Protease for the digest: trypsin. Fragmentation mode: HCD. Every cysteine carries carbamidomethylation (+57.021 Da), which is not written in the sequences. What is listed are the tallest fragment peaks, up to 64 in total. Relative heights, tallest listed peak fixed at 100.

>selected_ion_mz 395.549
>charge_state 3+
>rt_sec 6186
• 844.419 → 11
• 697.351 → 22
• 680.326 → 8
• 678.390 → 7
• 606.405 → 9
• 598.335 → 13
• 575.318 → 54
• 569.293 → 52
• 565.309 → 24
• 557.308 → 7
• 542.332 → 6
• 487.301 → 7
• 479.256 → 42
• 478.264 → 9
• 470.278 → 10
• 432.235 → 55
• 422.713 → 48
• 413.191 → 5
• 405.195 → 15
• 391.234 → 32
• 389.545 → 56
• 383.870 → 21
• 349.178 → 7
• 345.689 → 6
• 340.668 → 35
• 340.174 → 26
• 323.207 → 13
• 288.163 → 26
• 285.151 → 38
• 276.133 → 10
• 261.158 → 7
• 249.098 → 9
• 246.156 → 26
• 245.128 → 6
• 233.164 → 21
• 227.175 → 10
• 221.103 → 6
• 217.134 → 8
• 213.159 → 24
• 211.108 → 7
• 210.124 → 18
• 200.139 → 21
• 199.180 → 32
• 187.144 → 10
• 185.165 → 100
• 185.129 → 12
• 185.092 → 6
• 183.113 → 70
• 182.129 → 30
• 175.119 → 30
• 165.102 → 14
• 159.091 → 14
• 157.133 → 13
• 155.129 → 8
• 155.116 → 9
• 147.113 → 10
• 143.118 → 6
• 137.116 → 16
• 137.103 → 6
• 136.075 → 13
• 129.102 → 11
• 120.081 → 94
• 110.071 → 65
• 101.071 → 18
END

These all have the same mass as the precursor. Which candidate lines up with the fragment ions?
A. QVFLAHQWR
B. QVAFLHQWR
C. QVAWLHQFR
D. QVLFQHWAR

D
A count of matched b and y ions gives 5 for A, 3 for B, 4 for C and 10 for D.

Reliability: very strong
Peak assignments:
101.071  a1
110.071  immonium H
120.081  immonium F
159.091  immonium W
175.119  y1
185.165  int VL-CO
200.139  a2
210.124  b2-H2O
211.108  b2-NH3
213.159  int VL
233.164  int LF-CO
246.156  y2
261.158  int LF
276.133  int FQ
285.151  y4 2+
323.207  b3-H2O
340.668  y5-NH3 2+
349.178  y5 2+
389.545  parent-H2O 3+
413.191  int FQH
422.713  y6 2+
432.235  y3
470.278  b4-H2O
479.256  y7 2+
569.293  y4
598.335  b5-H2O
680.326  y5-NH3
697.351  y5
844.419  y6